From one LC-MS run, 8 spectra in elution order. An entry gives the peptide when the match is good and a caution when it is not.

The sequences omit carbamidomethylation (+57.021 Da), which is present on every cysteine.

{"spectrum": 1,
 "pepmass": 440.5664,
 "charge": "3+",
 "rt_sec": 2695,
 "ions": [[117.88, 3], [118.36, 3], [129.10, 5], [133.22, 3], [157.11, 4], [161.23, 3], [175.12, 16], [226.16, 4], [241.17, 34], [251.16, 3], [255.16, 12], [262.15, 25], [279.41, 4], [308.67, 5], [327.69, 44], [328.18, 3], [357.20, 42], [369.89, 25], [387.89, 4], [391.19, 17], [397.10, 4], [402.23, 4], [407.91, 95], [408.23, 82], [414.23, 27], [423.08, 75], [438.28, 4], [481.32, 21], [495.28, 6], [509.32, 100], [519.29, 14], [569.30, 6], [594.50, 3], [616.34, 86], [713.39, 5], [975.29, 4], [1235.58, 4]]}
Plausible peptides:
- RVLS[+79.9663]APPKESR (99%)
Peak identities: y1-H2O = 157.11, y1 = 175.12, PK internal = 226.16, b5-H3PO4²⁺ = 255.16, y2 = 262.15, y5²⁺ = 308.67, y6²⁺ = 357.20, y3 = 391.19, p-H3PO4³⁺ = 407.91, b4-H3PO4 = 438.28, b5-H3PO4 = 509.32, y4 = 519.29, y5 = 616.34, y6 = 713.39

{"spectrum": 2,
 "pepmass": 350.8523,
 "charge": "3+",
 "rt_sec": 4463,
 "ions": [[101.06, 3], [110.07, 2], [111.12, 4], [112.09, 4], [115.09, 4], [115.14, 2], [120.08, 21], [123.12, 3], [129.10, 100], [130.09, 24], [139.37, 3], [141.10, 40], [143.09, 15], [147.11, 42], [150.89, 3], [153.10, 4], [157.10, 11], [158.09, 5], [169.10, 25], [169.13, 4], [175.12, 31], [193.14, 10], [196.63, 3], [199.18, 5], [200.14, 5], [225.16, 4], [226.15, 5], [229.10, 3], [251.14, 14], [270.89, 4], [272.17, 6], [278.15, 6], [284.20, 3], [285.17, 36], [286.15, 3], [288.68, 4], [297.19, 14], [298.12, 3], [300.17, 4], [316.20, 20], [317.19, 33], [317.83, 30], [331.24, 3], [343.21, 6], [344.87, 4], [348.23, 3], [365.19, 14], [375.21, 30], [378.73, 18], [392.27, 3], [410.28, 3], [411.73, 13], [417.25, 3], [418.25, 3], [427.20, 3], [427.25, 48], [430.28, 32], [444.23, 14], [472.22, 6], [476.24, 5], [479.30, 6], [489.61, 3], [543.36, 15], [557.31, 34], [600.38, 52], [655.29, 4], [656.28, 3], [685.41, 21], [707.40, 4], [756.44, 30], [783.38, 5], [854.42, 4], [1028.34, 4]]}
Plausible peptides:
- VPAKLS[+79.9663]PMK (99%)
Peak identities: y1-H2O = 129.10, y1-NH3 = 130.09, y1 = 147.11, a2 = 169.13, y2 = 278.15, PAK internal = 297.19, y8³⁺ = 317.83, y6-H3PO4²⁺ = 343.21, y3 = 375.21, y7-H3PO4²⁺ = 378.73, PAKL internal = 410.28, y8-H3PO4²⁺ = 427.25, y4-H3PO4 = 444.23, y8²⁺ = 476.24, y5-H3PO4 = 557.31, y5 = 655.29, y6-H3PO4 = 685.41, y7-H3PO4 = 756.44, y6 = 783.38, y7 = 854.42

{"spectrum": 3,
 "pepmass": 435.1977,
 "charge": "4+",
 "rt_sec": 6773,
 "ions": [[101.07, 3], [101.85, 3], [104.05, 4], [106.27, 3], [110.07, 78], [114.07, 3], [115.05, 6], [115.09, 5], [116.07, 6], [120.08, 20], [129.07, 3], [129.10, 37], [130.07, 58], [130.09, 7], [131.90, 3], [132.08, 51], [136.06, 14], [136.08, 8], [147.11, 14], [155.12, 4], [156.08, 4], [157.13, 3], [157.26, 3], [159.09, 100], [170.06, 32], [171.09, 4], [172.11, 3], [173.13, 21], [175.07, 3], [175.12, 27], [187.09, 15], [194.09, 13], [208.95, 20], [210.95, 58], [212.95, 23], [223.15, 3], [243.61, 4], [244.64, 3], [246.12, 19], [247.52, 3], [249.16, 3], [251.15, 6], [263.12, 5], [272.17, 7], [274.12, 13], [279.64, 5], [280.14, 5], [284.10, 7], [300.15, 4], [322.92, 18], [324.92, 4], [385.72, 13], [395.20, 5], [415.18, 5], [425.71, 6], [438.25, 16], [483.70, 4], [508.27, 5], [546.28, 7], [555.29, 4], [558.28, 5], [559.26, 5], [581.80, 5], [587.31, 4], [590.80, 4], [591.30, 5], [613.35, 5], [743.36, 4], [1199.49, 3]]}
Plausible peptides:
- WSWAGALHHSS[+79.9663]PGHK (75%)
- WSWAGALHHS[+79.9663]SPGHK (25%)
Localization is not certain.
Peak identities, assuming the first: H immonium = 110.07, y1-H2O = 129.10, y1-NH3 = 130.09, y1 = 147.11, W immonium = 159.09, a2 = 246.12, b2 = 274.12, y7²⁺ = 415.18, y4 = 438.25, y8²⁺ = 483.70, y11-H3PO4²⁺ = 555.29, y12-H3PO4²⁺ = 590.80

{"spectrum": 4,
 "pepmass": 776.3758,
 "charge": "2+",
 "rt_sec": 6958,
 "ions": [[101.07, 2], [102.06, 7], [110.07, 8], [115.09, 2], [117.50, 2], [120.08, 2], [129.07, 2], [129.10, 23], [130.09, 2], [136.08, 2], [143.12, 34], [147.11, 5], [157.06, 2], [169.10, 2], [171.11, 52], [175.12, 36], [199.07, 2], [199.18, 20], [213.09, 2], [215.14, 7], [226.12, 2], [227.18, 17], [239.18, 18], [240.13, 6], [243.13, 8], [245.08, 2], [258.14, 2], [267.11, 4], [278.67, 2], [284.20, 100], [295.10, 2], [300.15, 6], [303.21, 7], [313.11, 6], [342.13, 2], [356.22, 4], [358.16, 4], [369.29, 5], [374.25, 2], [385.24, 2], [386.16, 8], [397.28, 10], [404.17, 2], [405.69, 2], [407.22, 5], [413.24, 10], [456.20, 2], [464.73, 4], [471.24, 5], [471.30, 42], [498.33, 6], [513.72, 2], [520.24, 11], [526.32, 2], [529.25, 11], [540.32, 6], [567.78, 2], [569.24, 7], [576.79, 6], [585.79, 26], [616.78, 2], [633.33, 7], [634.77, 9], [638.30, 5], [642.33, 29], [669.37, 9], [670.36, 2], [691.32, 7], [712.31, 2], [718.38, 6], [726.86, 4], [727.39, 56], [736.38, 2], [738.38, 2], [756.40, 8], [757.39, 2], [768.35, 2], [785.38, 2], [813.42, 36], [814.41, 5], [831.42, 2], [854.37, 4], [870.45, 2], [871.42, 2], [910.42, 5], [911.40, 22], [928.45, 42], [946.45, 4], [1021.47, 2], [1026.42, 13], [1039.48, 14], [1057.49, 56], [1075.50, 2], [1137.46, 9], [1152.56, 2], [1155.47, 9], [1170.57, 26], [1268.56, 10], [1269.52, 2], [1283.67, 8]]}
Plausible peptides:
- GILLEDGSES[+79.9663]PAKR (99%)
Peak identities: E immonium = 102.06, a2 = 143.12, PA internal = 169.10, b2 = 171.11, y1 = 175.12, IL-CO internal = 199.18, LE-CO internal = 215.14, IL internal = 227.18, LE internal = 243.13, ED internal = 245.08, b3 = 284.20, y2 = 303.21, LLE internal = 356.22, LED internal = 358.16, a4 = 369.29, y3 = 374.25, b4 = 397.28, y8-H3PO4²⁺ = 407.22, y8²⁺ = 456.20, y9-H3PO4²⁺ = 464.73, LLED internal = 471.24, y4 = 471.30, a5 = 498.33, y9²⁺ = 513.72, b5 = 526.32, y10-H3PO4²⁺ = 529.25, y5-H3PO4 = 540.32, y10-H2O²⁺ = 569.24, y11-H3PO4²⁺ = 585.79, y11²⁺ = 634.77, y5 = 638.30, y12-H3PO4²⁺ = 642.33, y6-H3PO4 = 669.37, y12²⁺ = 691.32, p-H3PO4²⁺ = 727.39, y7-H3PO4 = 756.40, y8-H3PO4 = 813.42, y7 = 854.37, y8 = 911.40, y9-H3PO4 = 928.45, y9 = 1026.42, y10-H3PO4 = 1057.49, y10-H2O = 1137.46, y10 = 1155.47, y11-H3PO4 = 1170.57, y11 = 1268.56, y12-H3PO4 = 1283.67

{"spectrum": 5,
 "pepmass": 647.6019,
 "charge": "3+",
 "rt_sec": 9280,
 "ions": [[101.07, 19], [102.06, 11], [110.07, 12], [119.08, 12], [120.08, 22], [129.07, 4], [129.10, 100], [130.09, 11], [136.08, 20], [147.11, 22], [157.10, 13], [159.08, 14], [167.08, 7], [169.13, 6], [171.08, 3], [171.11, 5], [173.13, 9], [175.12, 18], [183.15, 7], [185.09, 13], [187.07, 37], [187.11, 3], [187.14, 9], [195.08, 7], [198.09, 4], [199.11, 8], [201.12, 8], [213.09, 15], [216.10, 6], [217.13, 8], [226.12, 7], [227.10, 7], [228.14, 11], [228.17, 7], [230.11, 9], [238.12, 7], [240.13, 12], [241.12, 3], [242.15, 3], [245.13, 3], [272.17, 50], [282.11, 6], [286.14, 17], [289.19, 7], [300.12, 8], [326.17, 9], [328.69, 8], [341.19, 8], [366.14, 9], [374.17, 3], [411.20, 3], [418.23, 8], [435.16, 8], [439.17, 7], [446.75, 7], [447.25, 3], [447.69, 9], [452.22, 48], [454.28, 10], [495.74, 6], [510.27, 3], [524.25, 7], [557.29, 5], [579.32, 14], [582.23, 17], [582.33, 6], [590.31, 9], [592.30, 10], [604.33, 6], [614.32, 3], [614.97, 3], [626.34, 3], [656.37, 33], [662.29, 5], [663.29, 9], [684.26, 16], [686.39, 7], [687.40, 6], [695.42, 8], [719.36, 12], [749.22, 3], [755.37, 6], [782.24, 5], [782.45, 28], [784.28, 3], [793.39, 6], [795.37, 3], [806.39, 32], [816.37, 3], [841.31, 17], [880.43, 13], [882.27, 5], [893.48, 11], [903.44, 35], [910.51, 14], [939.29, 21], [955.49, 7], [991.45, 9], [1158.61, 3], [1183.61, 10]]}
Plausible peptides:
- [+42.0106]-ADHS[+79.9663]FSDGVPSDSVEAAK (90%)
- [+42.0106]-ADHSFS[+79.9663]DGVPSDSVEAAK (5%)
Localization is not certain.
Peak identities, assuming the first: E immonium = 102.06, H immonium = 110.07, F immonium = 120.08, y1-H2O = 129.10, y1-NH3 = 130.09, y1 = 147.11, y2-NH3 = 201.12, PSD-H2O internal = 282.11, y3 = 289.19, PSD internal = 300.12, b3 = 366.14, y4 = 418.23, b4-H3PO4 = 435.16, y9²⁺ = 452.22, b5-H3PO4 = 582.23, y6 = 604.33, y7 = 719.36, b6-H2O = 749.22, y8 = 806.39, b8-H3PO4 = 841.31, b7 = 882.27, y9 = 903.44, b8 = 939.29

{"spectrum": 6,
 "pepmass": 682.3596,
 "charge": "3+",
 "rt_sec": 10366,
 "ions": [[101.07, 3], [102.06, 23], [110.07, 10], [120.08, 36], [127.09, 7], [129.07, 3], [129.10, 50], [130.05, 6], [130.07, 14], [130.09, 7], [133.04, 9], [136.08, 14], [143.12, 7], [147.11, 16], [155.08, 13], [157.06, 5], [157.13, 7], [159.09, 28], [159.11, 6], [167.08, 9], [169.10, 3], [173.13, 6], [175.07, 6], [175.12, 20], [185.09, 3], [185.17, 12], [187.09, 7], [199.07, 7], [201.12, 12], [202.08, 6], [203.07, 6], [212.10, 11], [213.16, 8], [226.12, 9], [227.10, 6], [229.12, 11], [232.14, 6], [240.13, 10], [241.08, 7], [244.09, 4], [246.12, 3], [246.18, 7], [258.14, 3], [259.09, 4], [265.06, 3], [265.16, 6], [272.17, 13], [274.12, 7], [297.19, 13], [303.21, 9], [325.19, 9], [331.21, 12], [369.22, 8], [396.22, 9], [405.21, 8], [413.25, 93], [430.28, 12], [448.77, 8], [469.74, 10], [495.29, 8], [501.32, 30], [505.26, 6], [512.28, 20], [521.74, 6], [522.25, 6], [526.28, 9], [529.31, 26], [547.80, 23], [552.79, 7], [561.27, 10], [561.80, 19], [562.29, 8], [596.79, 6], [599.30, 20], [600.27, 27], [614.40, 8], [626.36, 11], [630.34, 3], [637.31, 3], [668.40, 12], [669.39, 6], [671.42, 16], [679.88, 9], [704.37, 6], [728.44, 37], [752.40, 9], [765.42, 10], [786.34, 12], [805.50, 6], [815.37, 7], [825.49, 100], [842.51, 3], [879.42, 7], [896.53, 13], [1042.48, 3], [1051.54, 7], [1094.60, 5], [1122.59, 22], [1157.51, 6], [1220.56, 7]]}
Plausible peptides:
- DSDKRPS[+79.9663]LGLAPGGLAVVGR (80%)
- DS[+79.9663]DKRPSLGLAPGGLAVVGR (15%)
Localization is not certain.
Peak identities, assuming the first: a2 = 175.07, y1 = 175.12, b2 = 203.07, PGG internal = 212.10, APG internal = 226.12, y2 = 232.14, PGGL internal = 325.19, y3 = 331.21, PGGLA internal = 396.22, y9²⁺ = 413.25, y4 = 430.28, y10²⁺ = 448.77, b9-H3PO4²⁺ = 469.74, PGGLAV internal = 495.29, y5 = 501.32, b10-H3PO4²⁺ = 526.28, b11-H3PO4²⁺ = 561.80, y6 = 614.40, y7 = 671.42, y8 = 728.44, y9 = 825.49, y10 = 896.53, b11-H3PO4 = 1122.59, b11 = 1220.56

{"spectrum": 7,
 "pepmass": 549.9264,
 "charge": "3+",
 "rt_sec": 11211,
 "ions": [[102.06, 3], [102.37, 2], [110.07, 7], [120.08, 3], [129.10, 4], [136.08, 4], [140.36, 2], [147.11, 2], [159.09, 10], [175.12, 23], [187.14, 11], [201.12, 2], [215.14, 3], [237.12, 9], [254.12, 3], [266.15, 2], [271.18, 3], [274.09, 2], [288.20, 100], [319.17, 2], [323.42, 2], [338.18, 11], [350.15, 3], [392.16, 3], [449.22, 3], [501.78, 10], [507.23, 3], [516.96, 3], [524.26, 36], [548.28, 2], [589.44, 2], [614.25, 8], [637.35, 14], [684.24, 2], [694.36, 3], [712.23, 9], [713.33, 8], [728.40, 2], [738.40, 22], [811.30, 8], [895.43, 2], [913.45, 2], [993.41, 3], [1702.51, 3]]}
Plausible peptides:
- TYT[+79.9663]HEVVTLWYR (80%)
- T[+79.9663]YTHEVVTLWYR (20%)
Localization is not certain.
Peak identities, assuming the first: E immonium = 102.06, H immonium = 110.07, Y immonium = 136.08, W immonium = 159.09, y1 = 175.12, TL-CO internal = 187.14, VT internal = 201.12, TL internal = 215.14, a2 = 237.12, y3-NH3²⁺ = 254.12, y4²⁺ = 319.17, y2 = 338.18, y3-NH3 = 507.23, y3 = 524.26, b5-H3PO4 = 614.25, y4 = 637.35, a5 = 684.24, b5 = 712.23, b6-H3PO4 = 713.33, y5 = 738.40, b6 = 811.30, b8-H3PO4 = 913.45, b8-H2O = 993.41

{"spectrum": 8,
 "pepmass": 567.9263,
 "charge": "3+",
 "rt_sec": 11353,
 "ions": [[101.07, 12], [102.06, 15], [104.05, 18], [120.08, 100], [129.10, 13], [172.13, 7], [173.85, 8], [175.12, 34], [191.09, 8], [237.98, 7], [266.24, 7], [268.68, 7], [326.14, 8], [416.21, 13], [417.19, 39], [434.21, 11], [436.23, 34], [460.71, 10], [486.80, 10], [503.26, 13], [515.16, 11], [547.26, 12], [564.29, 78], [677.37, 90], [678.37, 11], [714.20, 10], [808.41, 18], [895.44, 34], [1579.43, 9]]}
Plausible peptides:
- QHS[+79.9663]VFQSMLQNFR (95%)
Peak identities: a1 = 101.07, M immonium = 104.05, F immonium = 120.08, y1 = 175.12, b4-H3PO4 = 434.21, y3 = 436.23, LQNF internal = 503.26, b4-NH3 = 515.16, y4-NH3 = 547.26, y4 = 564.29, y5 = 677.37, y6 = 808.41, y7 = 895.44

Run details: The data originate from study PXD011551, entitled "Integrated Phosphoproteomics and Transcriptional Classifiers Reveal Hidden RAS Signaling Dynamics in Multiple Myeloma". Organism(s): Homo sapiens. Phosphoproteomics of human multiple myeloma cell lines to study RAS-related signaling. Here two lines, MM.1S and AMO-1, are profiled in three biological replicates each, label-free. Sample conditions: health: multiple myeloma; strain: MM.1S; extract: phosphopeptide enrichment (Fe3+-IMAC). The peptides result from digestion with trypsin. Spectra were recorded on Q Exactive Plus using HCD fragmentation.